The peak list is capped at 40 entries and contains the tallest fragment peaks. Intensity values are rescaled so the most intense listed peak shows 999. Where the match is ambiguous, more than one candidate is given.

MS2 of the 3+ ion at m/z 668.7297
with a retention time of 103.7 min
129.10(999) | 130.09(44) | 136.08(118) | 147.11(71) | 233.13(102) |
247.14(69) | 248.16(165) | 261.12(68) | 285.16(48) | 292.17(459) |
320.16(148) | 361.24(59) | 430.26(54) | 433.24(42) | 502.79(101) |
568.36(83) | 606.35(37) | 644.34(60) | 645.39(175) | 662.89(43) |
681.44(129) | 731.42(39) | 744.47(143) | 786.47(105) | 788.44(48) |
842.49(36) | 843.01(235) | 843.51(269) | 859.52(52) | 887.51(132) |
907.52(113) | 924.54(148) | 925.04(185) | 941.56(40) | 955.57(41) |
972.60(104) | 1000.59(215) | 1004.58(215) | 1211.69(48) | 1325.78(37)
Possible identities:
  (cam)-VYLAARGVLPYVGNLITK - probable
Modifications: carbamidomethylation on the N-terminus | Molecular formula: C94H154N24O24 | Calculated monoisotopic mass: 2003.1568 Da | Mass error: +5.2 ppm | Bonds covered: 13 of 17 | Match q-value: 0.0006 | Precursor neutral mass: 2003.167 Da | Order not fixed by the main ion series: A4-R6, G13-L15
Annotation:
| m/z | ion |
|---|---|
| 147.11 | y1 |
| 248.16 | y2 |
| 361.24 | y3 |
| 645.39 | y6 |
| 744.47 | y7 |
| 907.52 | y8 |
| 1004.58 | y9 |
| 502.79 | y9++ |
| 786.47 | y15++ |
| 843.01 | y16++ |
| 924.54 | y17++ |
| 320.16 | b2 |
| 433.24 | b3 |
| 731.42 | b6 |
| 788.44 | b7 |
| 887.51 | b8 |
| 1000.59 | b9 |
| 130.09 | y1-NH3 |
| 129.10 | a1 |
| 292.17 | a2 |
| 859.52 | a8 |
| 972.60 | a9 |
| 233.13 | int PY-CO |
| 261.12 | int PY |
| 285.16 | int GNL |
| 644.34 | int PYVGNL |
| 136.08 | imm Y |
| 843.51 | y16++ isotope |
| 925.04 | y17++ isotope |

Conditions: Proteins were subjected to digestion with trypsin. The measurements used Orbitrap Exploris 480 as the mass spectrometer and HCD for fragmentation.